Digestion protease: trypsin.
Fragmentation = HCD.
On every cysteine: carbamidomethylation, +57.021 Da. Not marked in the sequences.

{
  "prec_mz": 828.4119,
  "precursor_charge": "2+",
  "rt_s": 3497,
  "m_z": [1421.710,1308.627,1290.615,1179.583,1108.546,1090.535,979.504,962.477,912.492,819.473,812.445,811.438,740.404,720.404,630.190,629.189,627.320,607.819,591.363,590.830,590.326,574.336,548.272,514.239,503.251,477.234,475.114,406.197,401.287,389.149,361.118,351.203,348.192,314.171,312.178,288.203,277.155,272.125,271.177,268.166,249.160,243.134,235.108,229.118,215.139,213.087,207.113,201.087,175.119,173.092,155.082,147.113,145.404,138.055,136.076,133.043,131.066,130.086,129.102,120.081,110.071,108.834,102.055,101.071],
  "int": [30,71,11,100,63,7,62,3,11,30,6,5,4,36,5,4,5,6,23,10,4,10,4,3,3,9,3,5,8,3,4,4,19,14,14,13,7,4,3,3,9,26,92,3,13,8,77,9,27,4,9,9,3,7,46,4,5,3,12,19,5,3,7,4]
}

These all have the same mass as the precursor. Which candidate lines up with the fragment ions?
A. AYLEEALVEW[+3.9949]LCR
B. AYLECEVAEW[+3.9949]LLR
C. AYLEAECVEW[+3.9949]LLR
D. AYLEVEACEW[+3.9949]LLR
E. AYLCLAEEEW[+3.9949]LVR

AYLEAECVEW[+3.9949]LLR, listed as C. Matched b and y ions per candidate: 8 for A, 11 for B, 15 for C, 11 for D and 5 for E.

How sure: 90%
Fragment annotation:
y1: 175.119
y2: 288.203
y3: 401.287
y4: 591.363
y5: 720.404
y6: 819.473
y7: 979.504
y8: 1108.546
y9: 1179.583
y10: 1308.627
y11: 1421.710
b2: 235.108
b3: 348.192
b4: 477.234
b5: 548.272
y2-NH3: 271.177
y4-NH3: 574.336
y7-NH3: 962.477
y8-H2O: 1090.535
y10-H2O: 1290.615
a2: 207.113
internal EA-CO: 173.092
internal EA: 201.087
internal LE-CO: 215.139
internal VE: 229.118
internal LE: 243.134
internal YL-CO: 249.160
internal YL: 277.155
internal LEA: 314.171
internal AEC: 361.118
internal ECV: 389.149
internal YLE: 406.197
immonium E: 102.055
immonium C(cam): 133.043
immonium Y: 136.076